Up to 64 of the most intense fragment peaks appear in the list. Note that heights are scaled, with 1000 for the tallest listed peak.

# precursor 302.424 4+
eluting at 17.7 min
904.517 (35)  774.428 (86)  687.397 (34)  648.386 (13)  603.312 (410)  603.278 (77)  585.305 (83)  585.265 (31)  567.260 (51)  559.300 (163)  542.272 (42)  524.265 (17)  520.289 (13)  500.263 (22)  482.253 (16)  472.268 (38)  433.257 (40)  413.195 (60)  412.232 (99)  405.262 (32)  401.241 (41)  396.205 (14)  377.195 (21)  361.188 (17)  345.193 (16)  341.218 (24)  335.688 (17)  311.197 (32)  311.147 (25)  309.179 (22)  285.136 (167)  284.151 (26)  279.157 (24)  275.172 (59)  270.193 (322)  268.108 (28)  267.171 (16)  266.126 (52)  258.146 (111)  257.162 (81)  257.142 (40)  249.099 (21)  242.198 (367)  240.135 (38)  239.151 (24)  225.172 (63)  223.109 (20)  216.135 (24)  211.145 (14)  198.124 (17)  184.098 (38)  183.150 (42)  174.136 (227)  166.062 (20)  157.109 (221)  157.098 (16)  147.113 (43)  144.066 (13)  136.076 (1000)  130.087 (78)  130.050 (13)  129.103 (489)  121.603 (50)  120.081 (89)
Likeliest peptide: RIYSKFHQK
Confidence: 99%
Chemical formula: C56H87N17O13
Theoretical neutral mass: 1205.6669 Da
Bonds covered: 7 of 8
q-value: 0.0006
Precursor neutral mass: 1205.667 Da
Order not fixed by the main ion series: R1-I2
Peak labels: 136.076: immonium Y, 129.103: y1-H2O, 242.198: a2, 270.193: b2, 285.136: internal FH, 559.300: y4, 258.146: y2-NH3, 412.232: y3, 120.081: immonium F, 774.428: y6, 257.162: y2-H2O, 130.087: y1-NH3, 413.195: internal FHQ, 275.172: y2, 266.126: internal HQ, 147.113: y1, 542.272: y4-NH3, 257.142: internal FH-CO, 433.257: b3, 687.397: y5, 405.262: a3, 216.135: internal SK, 500.263: internal SKFH, 335.688: y5-NH3^2, 198.124: internal SK-H2O, 520.289: b4, 648.386: b5

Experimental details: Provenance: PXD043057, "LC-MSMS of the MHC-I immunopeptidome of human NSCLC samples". Organism of origin: Homo sapiens. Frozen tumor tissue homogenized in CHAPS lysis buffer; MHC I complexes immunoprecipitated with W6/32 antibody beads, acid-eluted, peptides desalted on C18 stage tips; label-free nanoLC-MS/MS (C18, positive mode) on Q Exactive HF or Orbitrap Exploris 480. Experimental condition: material: lung tumor tissue; clinical group: non-small cell lung carcinoma; extract: MHC class I immunoprecipitation (W6/32), eluted peptides. Was there a digestion step? No, the peptides were measured without protease treatment.